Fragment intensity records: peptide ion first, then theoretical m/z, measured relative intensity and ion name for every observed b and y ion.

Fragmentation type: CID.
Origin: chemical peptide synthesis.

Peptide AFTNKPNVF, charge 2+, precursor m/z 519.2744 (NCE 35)
m_z = 166.086 y = 29 id = y1
m_z = 219.113 y = 32 id = b2
m_z = 265.155 y = 11 id = y2
m_z = 320.160 y = 15 id = b3
m_z = 330.179 y = 1 id = b6²⁺
m_z = 359.698 y = 1 id = y6²⁺
m_z = 387.201 y = 4 id = b7²⁺
m_z = 410.222 y = 43 id = y7²⁺
m_z = 434.203 y = 6 id = b4
m_z = 436.735 y = 46 id = b8²⁺
m_z = 476.250 y = 27 id = y4
m_z = 483.756 y = 15 id = y8²⁺
m_z = 562.298 y = 13 id = b5
m_z = 604.345 y = 13 id = y5
m_z = 659.351 y = 1 id = b6
m_z = 718.388 y = 28 id = y6
m_z = 773.394 y = 16 id = b7
m_z = 819.436 y = 100 id = y7
m_z = 872.462 y = 54 id = b8
m_z = 966.504 y = 1 id = y8

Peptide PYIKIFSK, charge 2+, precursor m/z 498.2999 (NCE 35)
m_z = 147.113 y = 2 id = y1
m_z = 234.145 y = 12 id = y2
m_z = 261.123 y = 46 id = b2
m_z = 311.700 y = 1 id = y5²⁺
m_z = 368.242 y = 2 id = y6²⁺
m_z = 374.207 y = 13 id = b3
m_z = 381.213 y = 13 id = y3
m_z = 425.247 y = 1 id = b7²⁺
m_z = 449.773 y = 23 id = y7²⁺
m_z = 494.297 y = 2 id = y4
m_z = 502.302 y = 3 id = b4
m_z = 615.386 y = 7 id = b5
m_z = 622.392 y = 39 id = y5
m_z = 735.476 y = 100 id = y6
m_z = 762.455 y = 11 id = b6
m_z = 849.487 y = 11 id = b7
m_z = 898.540 y = 21 id = y7

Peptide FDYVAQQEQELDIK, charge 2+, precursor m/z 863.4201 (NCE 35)
m_z = 260.197 y = 7 id = y2
m_z = 263.103 y = 3 id = b2
m_z = 375.224 y = 14 id = y3
m_z = 426.166 y = 23 id = b3
m_z = 488.308 y = 12 id = y4
m_z = 525.234 y = 14 id = b4
m_z = 565.788 y = 1 id = y9²⁺
m_z = 596.271 y = 12 id = b5
m_z = 601.307 y = 5 id = y10²⁺
m_z = 617.350 y = 14 id = y5
m_z = 650.841 y = 2 id = y11²⁺
m_z = 724.330 y = 19 id = b6
m_z = 732.372 y = 24 id = y12²⁺
m_z = 745.409 y = 14 id = y6
m_z = 789.886 y = 2 id = y13²⁺
m_z = 852.389 y = 12 id = b7
m_z = 874.452 y = 20 id = y7
m_z = 981.431 y = 11 id = b8
m_z = 1002.510 y = 42 id = y8
m_z = 1109.490 y = 7 id = b9
m_z = 1130.569 y = 40 id = y9
m_z = 1201.606 y = 100 id = y10
m_z = 1238.532 y = 13 id = b10
m_z = 1300.674 y = 16 id = y11
m_z = 1351.616 y = 18 id = b11
m_z = 1463.738 y = 2 id = y12
m_z = 1466.643 y = 21 id = b12
m_z = 1578.765 y = 1 id = y13
m_z = 1579.728 y = 11 id = b13

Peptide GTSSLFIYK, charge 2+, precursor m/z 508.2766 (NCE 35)
m_z = 147.113 y = 2 id = y1
m_z = 159.076 y = 14 id = b2
m_z = 246.108 y = 1 id = b3
m_z = 310.176 y = 30 id = y2
m_z = 333.140 y = 3 id = b4
m_z = 342.210 y = 1 id = y5²⁺
m_z = 423.260 y = 21 id = y3
m_z = 429.242 y = 28 id = y7²⁺
m_z = 446.225 y = 21 id = b5
m_z = 479.766 y = 51 id = y8²⁺
m_z = 570.329 y = 53 id = y4
m_z = 593.293 y = 7 id = b6
m_z = 683.413 y = 23 id = y5
m_z = 706.377 y = 17 id = b7
m_z = 770.445 y = 24 id = y6
m_z = 857.477 y = 100 id = y7
m_z = 869.440 y = 12 id = b8
m_z = 958.524 y = 1 id = y8

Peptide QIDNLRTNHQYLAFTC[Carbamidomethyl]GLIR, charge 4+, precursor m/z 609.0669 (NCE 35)
m_z = 175.119 y = 6 id = y1
m_z = 201.147 y = 6 id = y3²⁺
m_z = 242.150 y = 3 id = b2
m_z = 288.203 y = 23 id = y2
m_z = 309.673 y = 20 id = y5²⁺
m_z = 357.177 y = 5 id = b3
m_z = 360.197 y = 42 id = y6²⁺
m_z = 364.856 y = 3 id = b9³⁺
m_z = 370.706 y = 1 id = b6²⁺
m_z = 401.287 y = 28 id = y3
m_z = 407.543 y = 6 id = b10³⁺
m_z = 421.230 y = 4 id = b7²⁺
m_z = 433.731 y = 36 id = y7²⁺
m_z = 458.309 y = 100 id = y4
m_z = 461.897 y = 9 id = b11³⁺
m_z = 471.220 y = 2 id = b4
m_z = 478.251 y = 15 id = b8²⁺
m_z = 493.591 y = 74 id = y12³⁺
m_z = 499.592 y = 41 id = b12³⁺
m_z = 523.271 y = 58 id = b13³⁺
m_z = 531.605 y = 5 id = y13³⁺
m_z = 546.781 y = 12 id = b9²⁺
m_z = 565.287 y = 31 id = y14³⁺
m_z = 572.294 y = 38 id = b14³⁺
m_z = 617.321 y = 3 id = y15³⁺
m_z = 618.339 y = 99 id = y5
m_z = 655.016 y = 3 id = y16³⁺
m_z = 659.320 y = 8 id = b16³⁺
m_z = 678.327 y = 9 id = b17³⁺
m_z = 692.342 y = 15 id = b11²⁺
m_z = 716.021 y = 21 id = b18³⁺
m_z = 719.387 y = 79 id = y6
m_z = 731.372 y = 22 id = y18³⁺
m_z = 739.882 y = 14 id = y12²⁺
m_z = 740.405 y = 33 id = b6
m_z = 748.884 y = 38 id = b12²⁺
m_z = 753.716 y = 11 id = b19³⁺
m_z = 784.402 y = 96 id = b13²⁺
m_z = 841.453 y = 2 id = b7
m_z = 857.937 y = 76 id = b14²⁺
m_z = 866.455 y = 46 id = y7
m_z = 908.460 y = 22 id = b15²⁺
m_z = 925.478 y = 3 id = y15²⁺
m_z = 937.492 y = 23 id = y8
m_z = 955.496 y = 3 id = b8
m_z = 988.476 y = 4 id = b16²⁺
m_z = 1016.987 y = 6 id = b17²⁺
m_z = 1039.042 y = 1 id = y17²⁺
m_z = 1050.576 y = 10 id = y9
m_z = 1092.554 y = 1 id = b9
m_z = 1096.555 y = 1 id = y18²⁺
m_z = 1213.640 y = 3 id = y10
m_z = 1341.698 y = 1 id = y11

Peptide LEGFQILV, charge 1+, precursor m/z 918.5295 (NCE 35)
m_z = 300.155 y = 5 id = b3
m_z = 344.254 y = 1 id = y3
m_z = 447.224 y = 3 id = b4
m_z = 472.313 y = 4 id = y4
m_z = 575.282 y = 20 id = b5
m_z = 619.381 y = 1 id = y5
m_z = 676.403 y = 1 id = y6
m_z = 688.366 y = 77 id = b6
m_z = 801.451 y = 100 id = b7
m_z = 805.445 y = 1 id = y7

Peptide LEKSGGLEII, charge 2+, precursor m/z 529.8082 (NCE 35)
m_z = 243.134 y = 23 id = b2
m_z = 245.186 y = 16 id = y2
m_z = 258.145 y = 1 id = b5²⁺
m_z = 343.198 y = 1 id = b7²⁺
m_z = 371.229 y = 9 id = b3
m_z = 374.229 y = 5 id = y3
m_z = 407.719 y = 14 id = b8²⁺
m_z = 408.745 y = 1 id = y8²⁺
m_z = 458.261 y = 3 id = b4
m_z = 464.261 y = 100 id = b9²⁺
m_z = 473.266 y = 5 id = y9²⁺
m_z = 487.313 y = 1 id = y4
m_z = 515.282 y = 2 id = b5
m_z = 544.334 y = 1 id = y5
m_z = 572.304 y = 5 id = b6
m_z = 601.356 y = 2 id = y6
m_z = 685.388 y = 24 id = b7
m_z = 688.388 y = 8 id = y7
m_z = 814.430 y = 60 id = b8
m_z = 816.483 y = 46 id = y8
m_z = 927.515 y = 32 id = b9
m_z = 945.525 y = 4 id = y9

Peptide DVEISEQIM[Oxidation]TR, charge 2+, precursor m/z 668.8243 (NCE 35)
m_z = 215.103 y = 11 id = b2
m_z = 276.167 y = 18 id = y2
m_z = 344.145 y = 41 id = b3
m_z = 397.197 y = 1 id = y6²⁺
m_z = 423.202 y = 36 id = y3
m_z = 457.229 y = 33 id = b4
m_z = 497.255 y = 4 id = y8²⁺
m_z = 536.286 y = 26 id = y4
m_z = 544.261 y = 21 id = b5
m_z = 561.777 y = 43 id = y9²⁺
m_z = 611.311 y = 5 id = y10²⁺
m_z = 664.345 y = 2 id = y5
m_z = 673.304 y = 1 id = b6
m_z = 793.387 y = 26 id = y6
m_z = 801.362 y = 14 id = b7
m_z = 880.419 y = 100 id = y7
m_z = 914.447 y = 31 id = b8
m_z = 993.503 y = 33 id = y8
m_z = 1061.482 y = 25 id = b9
m_z = 1122.546 y = 9 id = y9
m_z = 1162.530 y = 9 id = b10

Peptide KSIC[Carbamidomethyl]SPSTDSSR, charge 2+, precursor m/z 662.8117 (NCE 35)
m_z = 216.134 y = 2 id = b2
m_z = 262.151 y = 2 id = y2
m_z = 329.218 y = 8 id = b3
m_z = 337.171 y = 1 id = b6²⁺
m_z = 349.183 y = 53 id = y3
m_z = 375.175 y = 2 id = y7²⁺
m_z = 380.687 y = 1 id = b7²⁺
m_z = 418.691 y = 2 id = y8²⁺
m_z = 431.210 y = 1 id = b8²⁺
m_z = 464.210 y = 4 id = y4
m_z = 488.724 y = 2 id = b9²⁺
m_z = 489.249 y = 11 id = b4
m_z = 498.706 y = 6 id = y9²⁺
m_z = 532.240 y = 1 id = b10²⁺
m_z = 555.248 y = 4 id = y10²⁺
m_z = 565.258 y = 4 id = y5
m_z = 576.281 y = 13 id = b5
m_z = 598.764 y = 5 id = y11²⁺
m_z = 652.290 y = 7 id = y6
m_z = 749.342 y = 100 id = y7
m_z = 760.366 y = 1 id = b7
m_z = 836.374 y = 69 id = y8
m_z = 861.413 y = 4 id = b8
m_z = 976.440 y = 47 id = b9
m_z = 996.405 y = 74 id = y9
m_z = 1063.472 y = 2 id = b10
m_z = 1109.489 y = 33 id = y10
m_z = 1150.505 y = 3 id = b11
m_z = 1196.521 y = 75 id = y11

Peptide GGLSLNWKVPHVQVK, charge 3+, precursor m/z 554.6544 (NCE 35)
m_z = 228.134 y = 5 id = b3
m_z = 237.158 y = 1 id = y4²⁺
m_z = 246.181 y = 1 id = y2
m_z = 305.687 y = 7 id = y5²⁺
m_z = 315.166 y = 7 id = b4
m_z = 354.214 y = 22 id = y6²⁺
m_z = 374.240 y = 3 id = y3
m_z = 403.748 y = 10 id = y7²⁺
m_z = 428.250 y = 4 id = b5
m_z = 428.737 y = 4 id = b8²⁺
m_z = 467.795 y = 5 id = y8²⁺
m_z = 473.308 y = 9 id = y4
m_z = 478.272 y = 1 id = b9²⁺
m_z = 526.798 y = 2 id = b10²⁺
m_z = 542.293 y = 5 id = b6
m_z = 595.327 y = 5 id = b11²⁺
m_z = 610.367 y = 8 id = y5
m_z = 617.856 y = 21 id = y10²⁺
m_z = 644.862 y = 5 id = b12²⁺
m_z = 674.398 y = 40 id = y11²⁺
m_z = 707.420 y = 46 id = y6
m_z = 708.891 y = 21 id = b13²⁺
m_z = 717.914 y = 100 id = y12²⁺
m_z = 728.373 y = 7 id = b7
m_z = 758.425 y = 10 id = b14²⁺
m_z = 774.456 y = 10 id = y13²⁺
m_z = 802.967 y = 1 id = y14²⁺
m_z = 806.488 y = 8 id = y7
m_z = 856.468 y = 6 id = b8
m_z = 934.583 y = 3 id = y8
m_z = 955.536 y = 10 id = b9
m_z = 1052.589 y = 1 id = b10
m_z = 1120.663 y = 1 id = y9
m_z = 1189.648 y = 1 id = b11
m_z = 1288.716 y = 1 id = b12

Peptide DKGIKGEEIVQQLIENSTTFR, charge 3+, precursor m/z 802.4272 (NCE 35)
m_z = 244.129 y = 1 id = b2
m_z = 262.645 y = 1 id = y4²⁺
m_z = 300.179 y = 1 id = b6²⁺
m_z = 301.151 y = 1 id = b3
m_z = 306.161 y = 1 id = y5²⁺
m_z = 322.187 y = 7 id = y2
m_z = 363.182 y = 1 id = y6²⁺
m_z = 414.235 y = 8 id = b4
m_z = 423.235 y = 14 id = y3
m_z = 429.222 y = 2 id = b8²⁺
m_z = 484.246 y = 3 id = y8²⁺
m_z = 485.764 y = 2 id = b9²⁺
m_z = 524.283 y = 19 id = y4
m_z = 535.298 y = 4 id = b10²⁺
m_z = 540.788 y = 2 id = y9²⁺
m_z = 542.330 y = 6 id = b5
m_z = 599.327 y = 13 id = b11²⁺
m_z = 599.351 y = 13 id = b6
m_z = 604.817 y = 5 id = y10²⁺
m_z = 611.315 y = 18 id = y5
m_z = 663.357 y = 32 id = b12²⁺
m_z = 668.846 y = 8 id = y11²⁺
m_z = 718.381 y = 7 id = y12²⁺
m_z = 719.899 y = 100 id = b13²⁺
m_z = 725.358 y = 38 id = y6
m_z = 728.394 y = 9 id = b7
m_z = 776.441 y = 89 id = b14²⁺
m_z = 839.444 y = 4 id = y14²⁺
m_z = 840.962 y = 39 id = b15²⁺
m_z = 854.400 y = 73 id = y7
m_z = 857.436 y = 7 id = b8
m_z = 897.983 y = 17 id = b16²⁺
m_z = 932.476 y = 12 id = y16²⁺
m_z = 941.499 y = 26 id = b17²⁺
m_z = 967.484 y = 77 id = y8
m_z = 970.520 y = 15 id = b9
m_z = 992.023 y = 12 id = b18²⁺
m_z = 996.523 y = 7 id = y17²⁺
m_z = 1042.547 y = 20 id = b19²⁺
m_z = 1069.589 y = 20 id = b10
m_z = 1080.568 y = 21 id = y9
m_z = 1081.576 y = 24 id = y19²⁺
m_z = 1116.081 y = 19 id = b20²⁺
m_z = 1197.647 y = 8 id = b11
m_z = 1208.627 y = 12 id = y10
m_z = 1325.706 y = 2 id = b12
m_z = 1336.686 y = 3 id = y11
m_z = 1435.754 y = 1 id = y12
m_z = 1438.790 y = 1 id = b13
m_z = 1551.874 y = 1 id = b14

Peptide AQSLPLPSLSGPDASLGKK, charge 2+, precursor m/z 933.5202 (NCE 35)
m_z = 275.208 y = 1 id = y2
m_z = 287.135 y = 3 id = b3
m_z = 332.229 y = 1 id = y3
m_z = 400.219 y = 2 id = b4
m_z = 436.745 y = 1 id = y9²⁺
m_z = 445.313 y = 2 id = y4
m_z = 480.261 y = 1 id = y10²⁺
m_z = 497.272 y = 2 id = b5
m_z = 532.345 y = 4 id = y5
m_z = 536.803 y = 1 id = y11²⁺
m_z = 580.320 y = 1 id = y12²⁺
m_z = 603.382 y = 18 id = y6
m_z = 610.356 y = 5 id = b6
m_z = 628.846 y = 33 id = y13²⁺
m_z = 685.388 y = 1 id = y14²⁺
m_z = 707.409 y = 1 id = b7
m_z = 718.409 y = 1 id = y7
m_z = 733.914 y = 63 id = y15²⁺
m_z = 790.456 y = 16 id = y16²⁺
m_z = 794.441 y = 1 id = b8
m_z = 815.462 y = 6 id = y8
m_z = 833.972 y = 20 id = y17²⁺
m_z = 860.467 y = 1 id = b18²⁺
m_z = 872.484 y = 15 id = y9
m_z = 898.002 y = 1 id = y18²⁺
m_z = 907.525 y = 4 id = b9
m_z = 959.516 y = 20 id = y10
m_z = 994.557 y = 2 id = b10
m_z = 1051.578 y = 1 id = b11
m_z = 1072.600 y = 5 id = y11
m_z = 1148.631 y = 1 id = b12
m_z = 1159.632 y = 4 id = y12
m_z = 1256.684 y = 100 id = y13
m_z = 1263.658 y = 9 id = b13
m_z = 1334.695 y = 2 id = b14
m_z = 1369.769 y = 5 id = y14
m_z = 1421.727 y = 1 id = b15
m_z = 1466.821 y = 81 id = y15
m_z = 1534.811 y = 2 id = b16
m_z = 1579.905 y = 1 id = y16
m_z = 1591.833 y = 1 id = b17
m_z = 1666.937 y = 2 id = y17
m_z = 1719.928 y = 1 id = b18

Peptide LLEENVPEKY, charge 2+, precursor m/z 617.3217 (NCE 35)
m_z = 182.081 y = 2 id = y1
m_z = 227.175 y = 11 id = b2
m_z = 310.176 y = 8 id = y2
m_z = 318.174 y = 1 id = y5²⁺
m_z = 356.218 y = 5 id = b3
m_z = 375.195 y = 1 id = y6²⁺
m_z = 439.219 y = 3 id = y3
m_z = 485.261 y = 3 id = b4
m_z = 504.238 y = 3 id = y8²⁺
m_z = 526.785 y = 6 id = b9²⁺
m_z = 536.271 y = 100 id = y4
m_z = 560.780 y = 2 id = y9²⁺
m_z = 599.304 y = 7 id = b5
m_z = 635.340 y = 6 id = y5
m_z = 698.372 y = 50 id = b6
m_z = 749.383 y = 7 id = y6
m_z = 795.425 y = 2 id = b7
m_z = 878.425 y = 10 id = y7
m_z = 924.467 y = 8 id = b8
m_z = 1007.468 y = 34 id = y8
m_z = 1052.562 y = 5 id = b9
m_z = 1120.552 y = 2 id = y9

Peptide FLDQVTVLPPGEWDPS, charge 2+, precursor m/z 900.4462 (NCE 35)
m_z = 318.130 y = 1 id = y3
m_z = 376.187 y = 1 id = b3
m_z = 504.209 y = 2 id = y4
m_z = 504.245 y = 2 id = b4
m_z = 603.314 y = 4 id = b5
m_z = 690.273 y = 1 id = y6
m_z = 704.361 y = 1 id = b6
m_z = 787.326 y = 5 id = y7
m_z = 803.430 y = 20 id = b7
m_z = 884.378 y = 100 id = y8
m_z = 916.514 y = 55 id = b8
m_z = 997.463 y = 30 id = y9
m_z = 1013.567 y = 1 id = b9
m_z = 1096.531 y = 1 id = y10
m_z = 1110.619 y = 1 id = b10
m_z = 1167.641 y = 1 id = b11
m_z = 1197.579 y = 7 id = y11
m_z = 1296.647 y = 1 id = y12
m_z = 1296.683 y = 1 id = b12
m_z = 1482.763 y = 2 id = b13
m_z = 1597.790 y = 3 id = b14